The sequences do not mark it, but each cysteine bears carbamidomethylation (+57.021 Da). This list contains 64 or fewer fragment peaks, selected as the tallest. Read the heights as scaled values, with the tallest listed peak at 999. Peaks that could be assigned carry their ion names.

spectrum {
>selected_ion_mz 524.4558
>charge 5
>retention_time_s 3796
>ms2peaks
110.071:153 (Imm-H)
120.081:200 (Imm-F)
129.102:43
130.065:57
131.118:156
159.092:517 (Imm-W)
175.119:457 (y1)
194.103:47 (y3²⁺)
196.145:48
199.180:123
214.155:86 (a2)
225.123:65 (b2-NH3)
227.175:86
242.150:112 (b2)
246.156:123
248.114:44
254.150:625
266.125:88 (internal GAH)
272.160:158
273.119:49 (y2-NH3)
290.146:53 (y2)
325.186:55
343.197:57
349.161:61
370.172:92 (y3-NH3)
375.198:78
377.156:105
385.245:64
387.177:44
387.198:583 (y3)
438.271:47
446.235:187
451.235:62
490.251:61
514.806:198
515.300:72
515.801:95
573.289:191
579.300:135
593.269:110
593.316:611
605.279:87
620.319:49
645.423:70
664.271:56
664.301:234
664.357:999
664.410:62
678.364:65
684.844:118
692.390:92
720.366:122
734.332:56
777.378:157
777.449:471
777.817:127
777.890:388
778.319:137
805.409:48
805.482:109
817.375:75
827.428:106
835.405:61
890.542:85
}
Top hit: LQGAHLDETVWERPHEFWPDR 0.90
Molecular formula: C119H168N34O34
Monoisotopic mass: 2617.2462 Da
Bond coverage: 4 of 20
Source protein: Steroid 21-hydroxylase (CYP21A2, P08686)
Residues: 389-409
Protein's organism: Homo sapiens
Measured neutral mass: 2617.243 Da

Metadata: Species sampled: Homo sapiens. Recorded for this sample: clinical group: histologically normal; time: adult; material: adrenal gland; extract: SDS-PAGE gel protein fractionation; method: gel fractionation, LTQ Orbitrap Elite; fraction: 15. Precursor fragmentation: HCD.